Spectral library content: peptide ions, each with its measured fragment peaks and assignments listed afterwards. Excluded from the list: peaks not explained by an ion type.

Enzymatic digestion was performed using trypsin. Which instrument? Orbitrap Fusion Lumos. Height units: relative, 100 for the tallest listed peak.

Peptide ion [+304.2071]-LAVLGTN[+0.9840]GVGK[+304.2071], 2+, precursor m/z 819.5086
305.21, 43% "cleaved tag"
390.30, 28% "a1"
418.30, 94% "b1"
451.32, 36% "y1"
489.34, 80% "b2"
508.34, 51% "y2"
560.41, 14% "a3"
588.40, 79% "b3"
607.41, 8% "y3"
664.43, 100% "y4"
701.49, 39% "b4"
758.51, 15% "b5"
779.46, 37% "y5"
859.55, 14% "b6"
880.50, 13% "y6"
937.53, 34% "y7"
938.54, 35% "y7 M+1"
974.58, 31% "b7"
1050.61, 22% "y8"
1131.68, 11% "y9-H2O"
1187.69, 10% "b10"
P(correct): 99%